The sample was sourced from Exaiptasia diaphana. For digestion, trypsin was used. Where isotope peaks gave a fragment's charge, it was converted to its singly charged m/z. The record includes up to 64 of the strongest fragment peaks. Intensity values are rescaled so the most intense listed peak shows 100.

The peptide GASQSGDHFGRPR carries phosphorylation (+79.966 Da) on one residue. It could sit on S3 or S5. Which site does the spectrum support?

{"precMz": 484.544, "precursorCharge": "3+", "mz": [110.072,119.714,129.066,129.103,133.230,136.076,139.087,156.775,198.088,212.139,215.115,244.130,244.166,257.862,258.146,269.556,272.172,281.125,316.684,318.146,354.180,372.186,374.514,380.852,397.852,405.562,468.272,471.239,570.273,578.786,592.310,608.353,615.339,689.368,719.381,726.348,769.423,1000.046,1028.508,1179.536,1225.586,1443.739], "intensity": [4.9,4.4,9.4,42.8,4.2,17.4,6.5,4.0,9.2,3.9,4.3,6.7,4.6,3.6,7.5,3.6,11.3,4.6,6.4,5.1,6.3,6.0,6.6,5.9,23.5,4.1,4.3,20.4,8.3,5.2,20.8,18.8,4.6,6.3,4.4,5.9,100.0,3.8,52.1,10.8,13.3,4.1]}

The site is S3, that is, GAS[Phospho]QSGDHFGRPR. Modification at S3 explains y10 2+ at 578.786 and y9 at 1028.508; modification at S5 does not.

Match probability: 99%
Peak assignments: [(272.172, "y2 +PR"), (316.684, "y5 2+ +FGR"), (769.423, "y6 +H"), (471.239, "y8 2+ +GD"), (1028.508, "y9 +S"), (578.786, "y10 2+ +Q"), (129.066, "b2 +GA"), (468.272, "y4-NH3"), (615.339, "y5-NH3"), (570.273, "y10-NH3 2+"), (1225.586, "y11-H3PO4"), (198.088, "b3-H3PO4"), (1179.536, "b12-H3PO4"), (110.072, "H immonium")]